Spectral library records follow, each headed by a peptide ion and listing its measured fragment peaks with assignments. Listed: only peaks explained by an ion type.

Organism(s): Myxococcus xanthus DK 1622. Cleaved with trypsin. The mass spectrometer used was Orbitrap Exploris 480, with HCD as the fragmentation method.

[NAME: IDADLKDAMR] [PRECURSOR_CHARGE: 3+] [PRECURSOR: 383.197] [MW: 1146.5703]
(517.7501, 100) = y9++
(492.2232, 69) = y4+
(620.3180, 51) = y5+
(367.2048, 47) = y6++
(302.0984, 42) = DAD internal
(460.2368, 39) = y8++
(377.1958, 28) = y3+
(424.7185, 21) = y7++
(733.4030, 17) = y6+
(848.4292, 15) = y7+
(310.6628, 15) = y5++
(508.7445, 8) = y9-H2O++
(509.2377, 7) = y9-NH3++
(415.1814, 5) = b4+
(302.1471, 4) = y5-NH3++
(300.1552, 3) = b3+
(306.1581, 3) = y2+
(416.2033, 3) = y7-NH3++
(387.1877, 2) = a4+
(357.2124, 2) = DLK internal
(475.1984, 2) = y4-NH3+
(451.2308, 2) = y8-H2O++
END
Confidence in the match: 99%

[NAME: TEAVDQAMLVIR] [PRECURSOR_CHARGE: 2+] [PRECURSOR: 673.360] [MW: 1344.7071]
(945.5188, 100) = y8+
(302.1347, 72) = b3+
(1115.6265, 50) = y10+
(1044.5873, 39) = y9+
(830.4927, 33) = y7+
(702.4330, 29) = y6+
(631.3989, 25) = y5+
(288.2012, 12) = y2+
(387.2713, 12) = y3+
(500.3534, 11) = y4+
END
Confidence in the match: 99%